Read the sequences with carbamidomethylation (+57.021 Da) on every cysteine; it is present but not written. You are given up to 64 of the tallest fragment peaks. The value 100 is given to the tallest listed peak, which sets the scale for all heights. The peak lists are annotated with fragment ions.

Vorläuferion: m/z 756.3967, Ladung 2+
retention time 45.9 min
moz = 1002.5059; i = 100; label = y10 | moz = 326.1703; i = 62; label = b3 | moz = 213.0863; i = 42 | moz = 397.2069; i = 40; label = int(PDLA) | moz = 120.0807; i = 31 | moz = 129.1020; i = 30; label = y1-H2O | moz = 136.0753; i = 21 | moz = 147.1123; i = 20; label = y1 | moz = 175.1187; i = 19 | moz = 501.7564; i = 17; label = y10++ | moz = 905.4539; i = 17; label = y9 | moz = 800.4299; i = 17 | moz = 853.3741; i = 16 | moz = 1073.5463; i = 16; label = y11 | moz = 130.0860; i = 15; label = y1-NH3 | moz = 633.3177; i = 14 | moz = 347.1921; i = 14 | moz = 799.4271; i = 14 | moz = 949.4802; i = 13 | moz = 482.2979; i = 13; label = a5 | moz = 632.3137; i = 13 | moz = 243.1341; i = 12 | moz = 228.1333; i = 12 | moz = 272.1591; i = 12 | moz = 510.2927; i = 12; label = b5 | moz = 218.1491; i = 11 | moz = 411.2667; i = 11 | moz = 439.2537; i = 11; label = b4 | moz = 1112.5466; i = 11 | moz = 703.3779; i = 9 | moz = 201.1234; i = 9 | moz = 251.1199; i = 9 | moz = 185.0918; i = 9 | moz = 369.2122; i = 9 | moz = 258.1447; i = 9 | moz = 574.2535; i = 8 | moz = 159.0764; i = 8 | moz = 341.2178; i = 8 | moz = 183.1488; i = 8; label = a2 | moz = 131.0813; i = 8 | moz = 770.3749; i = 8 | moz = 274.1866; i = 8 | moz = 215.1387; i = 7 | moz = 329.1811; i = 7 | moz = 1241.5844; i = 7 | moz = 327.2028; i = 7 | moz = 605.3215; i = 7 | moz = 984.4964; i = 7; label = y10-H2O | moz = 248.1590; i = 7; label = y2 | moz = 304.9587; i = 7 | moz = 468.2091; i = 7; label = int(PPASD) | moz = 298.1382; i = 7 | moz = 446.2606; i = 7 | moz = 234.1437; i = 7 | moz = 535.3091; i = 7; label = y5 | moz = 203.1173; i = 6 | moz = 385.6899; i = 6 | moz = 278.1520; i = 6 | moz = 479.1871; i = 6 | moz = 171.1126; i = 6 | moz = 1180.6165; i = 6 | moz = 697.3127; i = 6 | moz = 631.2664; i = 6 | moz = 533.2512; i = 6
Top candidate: IPDLAPPASDSTVTK
ID confidence: near certain
Other contenders: nothing close
Molecular formula: C66H110N16O24; Precursor mass error: -6.0 ppm; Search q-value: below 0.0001; Source protein: Serine/threonine-protein kinase N2 (Pkn2, Q8BWW9); Location: 550-564; Residues whose order the peaks leave open: I1-D3, P7-D10, S11-V13

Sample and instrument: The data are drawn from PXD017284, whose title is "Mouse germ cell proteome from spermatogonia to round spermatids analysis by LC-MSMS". The sample is from Mus musculus. Experimental condition: material: male germ cells; fraction: fraction 1. Proteins were digested with trypsin. Instrument: Q Exactive HF, HCD.